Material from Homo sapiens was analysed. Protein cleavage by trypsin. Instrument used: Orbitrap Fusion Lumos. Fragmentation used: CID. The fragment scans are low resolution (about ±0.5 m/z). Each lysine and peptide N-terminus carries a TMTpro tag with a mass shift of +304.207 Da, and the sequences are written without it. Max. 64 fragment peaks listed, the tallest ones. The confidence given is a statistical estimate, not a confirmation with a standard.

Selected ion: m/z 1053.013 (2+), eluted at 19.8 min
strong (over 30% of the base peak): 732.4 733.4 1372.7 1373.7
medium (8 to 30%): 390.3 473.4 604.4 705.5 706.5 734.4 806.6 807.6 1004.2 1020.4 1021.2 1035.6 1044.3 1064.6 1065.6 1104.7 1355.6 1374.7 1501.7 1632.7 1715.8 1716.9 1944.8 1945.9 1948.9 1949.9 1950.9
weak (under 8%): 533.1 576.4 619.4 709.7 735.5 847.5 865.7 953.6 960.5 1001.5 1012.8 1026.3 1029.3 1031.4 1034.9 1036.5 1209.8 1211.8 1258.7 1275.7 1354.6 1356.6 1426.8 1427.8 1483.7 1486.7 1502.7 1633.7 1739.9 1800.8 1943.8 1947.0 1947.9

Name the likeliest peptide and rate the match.
PAMEPGNGSLDLGGDSAGR - secure, 99%

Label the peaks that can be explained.
390.3 is y4, 619.4 is y7, 732.4 is y8, 847.5 is y9, 960.5 is y10, 1104.7 is y12, 1275.7 is y14, 1372.7 is y15, 1501.7 is y16, 1632.7 is y17, 473.4 is b2, 604.4 is b3, 733.4 is b4, 1001.5 is b7, 1258.7 is b10, 1486.7 is b12, 1715.8 is b15, 1354.6 is y15-H2O, 1483.7 is y16-H2O, 576.4 is a3, 705.5 is a4, 1355.6 is y15-NH3 or b11-H2O, 1044.3 is prec-H2O(2+), 734.4 is b4 13C, 1502.7 is y16 13C, 1633.7 is y17 13C, 1716.9 is b15 13C

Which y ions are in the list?
y4, y7, y8, y9, y10, y12, y14, y15, y16 and y17.

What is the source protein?
Heterogeneous nuclear ribonucleoprotein U (HNRNPU, Q00839), residues 51 to 69.